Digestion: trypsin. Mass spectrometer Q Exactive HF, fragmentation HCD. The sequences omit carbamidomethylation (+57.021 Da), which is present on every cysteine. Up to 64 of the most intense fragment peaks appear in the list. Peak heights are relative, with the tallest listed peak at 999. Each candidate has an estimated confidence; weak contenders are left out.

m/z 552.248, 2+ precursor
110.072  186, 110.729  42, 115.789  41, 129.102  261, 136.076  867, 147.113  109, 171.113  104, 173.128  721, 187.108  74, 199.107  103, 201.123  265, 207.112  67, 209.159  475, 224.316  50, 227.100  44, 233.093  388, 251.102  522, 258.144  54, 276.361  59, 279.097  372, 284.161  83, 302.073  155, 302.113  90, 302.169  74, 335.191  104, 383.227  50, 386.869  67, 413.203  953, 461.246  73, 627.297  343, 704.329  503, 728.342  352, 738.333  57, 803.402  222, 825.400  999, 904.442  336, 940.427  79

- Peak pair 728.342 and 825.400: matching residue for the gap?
  The spacing of 97.058 matches proline (P), whose residue mass is 97.053.

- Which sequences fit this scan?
  #1 YDPTYESTK | 99%

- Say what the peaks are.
  * 147.113 = y1
* 335.191 = y3
* 627.297 = y5
* 728.342 = y6
* 825.400 = y7
* 413.203 = y7++
* 940.427 = y8
* 279.097 = b2
* 129.102 = y1-H2O
* 251.102 = a2
* 171.113 = internal PT-CO
* 199.107 = internal PT
* 136.076 = immonium Y
Probable second peptide in the scan: SITVNEAQSR (2+, m/z 552.79): b2 201.123, b3 302.169, y4 461.246, y6 704.329, y7 803.402, y8 904.442